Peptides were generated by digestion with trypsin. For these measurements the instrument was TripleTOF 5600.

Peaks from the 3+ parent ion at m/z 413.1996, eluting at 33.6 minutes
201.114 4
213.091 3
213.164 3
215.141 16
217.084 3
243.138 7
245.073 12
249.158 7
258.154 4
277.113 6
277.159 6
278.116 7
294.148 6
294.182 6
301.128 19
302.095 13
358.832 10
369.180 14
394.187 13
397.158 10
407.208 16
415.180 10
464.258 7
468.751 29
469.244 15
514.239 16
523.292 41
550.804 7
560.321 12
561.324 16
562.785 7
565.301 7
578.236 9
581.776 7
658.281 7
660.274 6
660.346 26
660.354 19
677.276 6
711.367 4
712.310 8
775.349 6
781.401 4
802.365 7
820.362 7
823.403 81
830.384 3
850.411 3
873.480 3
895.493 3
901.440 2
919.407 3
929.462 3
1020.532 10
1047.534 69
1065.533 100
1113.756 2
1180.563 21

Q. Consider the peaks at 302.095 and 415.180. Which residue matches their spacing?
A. The interval measures 113.085 and matches leucine or isoleucine (L/I), residue mass 113.084.

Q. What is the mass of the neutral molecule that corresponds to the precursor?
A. 1236.577 Da, found by subtracting 1.00728 from the m/z and multiplying the difference by 3.

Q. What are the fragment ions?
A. y8 = 1065.533, y6 = 823.403, y8-H2O = 1047.534, y4 = 523.292, y7^2 = 468.751, y5 = 660.346, y9 = 1180.563, YH internal = 301.128, HYNV internal = 514.239, b3 = 302.095, b4 = 415.180, b5 = 578.236, y9-H2O^2 = 581.776

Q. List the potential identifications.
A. GDEIYHYNVK (firm)

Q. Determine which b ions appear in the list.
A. b3, b4 and b5.

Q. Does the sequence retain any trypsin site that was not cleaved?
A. Missed sites: 0.

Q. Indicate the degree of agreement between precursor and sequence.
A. The theoretical m/z is 413.1998, which gives an error of -0.4 ppm.